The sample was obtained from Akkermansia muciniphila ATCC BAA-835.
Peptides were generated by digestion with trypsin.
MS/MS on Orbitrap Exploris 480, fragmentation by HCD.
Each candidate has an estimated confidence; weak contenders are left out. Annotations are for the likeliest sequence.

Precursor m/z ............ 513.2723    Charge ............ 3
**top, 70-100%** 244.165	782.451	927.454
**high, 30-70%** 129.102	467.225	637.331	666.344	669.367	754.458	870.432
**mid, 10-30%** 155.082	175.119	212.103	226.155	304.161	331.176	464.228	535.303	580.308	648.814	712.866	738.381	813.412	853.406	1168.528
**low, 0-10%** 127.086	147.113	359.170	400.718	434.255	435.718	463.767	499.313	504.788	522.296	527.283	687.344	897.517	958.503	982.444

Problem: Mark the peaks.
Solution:
175.119: y_1 +R
304.161: y_2 +E
467.225: y_3 +Y
580.308: y_4 +L
637.331: y_5 +G
738.381: y_6 +T
853.406: y_7 +D
982.444: y_8 +E
1168.528: y_9 +W
648.814: y_10++ +K
712.866: y_11++ +K
400.718: b_6++
958.503: b_8 +TG

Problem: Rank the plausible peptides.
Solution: LKKWEDTGLYER
Reliability: very high

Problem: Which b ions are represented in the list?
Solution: b6 and b8.

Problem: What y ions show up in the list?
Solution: y1, y2, y3, y4, y5, y6, y7, y8, y9, y10 and y11.